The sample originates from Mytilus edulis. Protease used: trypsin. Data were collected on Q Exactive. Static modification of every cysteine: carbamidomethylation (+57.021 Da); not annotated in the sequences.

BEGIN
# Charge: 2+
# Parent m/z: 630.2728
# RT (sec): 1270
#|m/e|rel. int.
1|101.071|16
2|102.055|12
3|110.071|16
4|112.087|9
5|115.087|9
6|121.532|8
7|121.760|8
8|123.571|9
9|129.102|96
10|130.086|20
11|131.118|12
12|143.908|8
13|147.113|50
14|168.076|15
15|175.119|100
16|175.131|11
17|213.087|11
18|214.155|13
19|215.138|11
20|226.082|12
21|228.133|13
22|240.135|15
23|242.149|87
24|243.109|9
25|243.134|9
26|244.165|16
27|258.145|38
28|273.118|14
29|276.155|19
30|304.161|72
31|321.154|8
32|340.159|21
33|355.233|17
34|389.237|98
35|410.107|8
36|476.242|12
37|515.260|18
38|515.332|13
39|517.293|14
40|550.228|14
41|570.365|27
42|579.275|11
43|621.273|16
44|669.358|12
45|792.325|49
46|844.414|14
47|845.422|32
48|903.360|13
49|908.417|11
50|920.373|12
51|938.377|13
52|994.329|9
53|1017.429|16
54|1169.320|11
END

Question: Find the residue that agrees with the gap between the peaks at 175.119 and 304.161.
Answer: Taking the difference yields 129.042, in agreement with glutamate (E), residue mass 129.043.

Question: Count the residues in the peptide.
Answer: Number of residues: 11.

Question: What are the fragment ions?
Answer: y(1) +R 175.119, y(2) +E 304.161, y(4) +MD 550.228, y(6) +NQ 792.325, y(7) +Q 920.373, y(8) +P 1017.429, b(3) +QGG 243.109, b(4) +P 340.159, y(7)-NH3 903.360, b(2)-H2O 168.076, b(3)-NH3 226.082, b(9)-H2O 938.377, a(1) 101.071, precursor-H2O^2 621.273, imm(E) 102.055, imm(R-NH3) 112.087

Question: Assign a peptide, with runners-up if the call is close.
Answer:
  QGGPQNQMDER - 99%

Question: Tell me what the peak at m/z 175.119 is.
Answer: The signal at m/z 175.119 is annotated y(1): the last residue (R), charge 1+.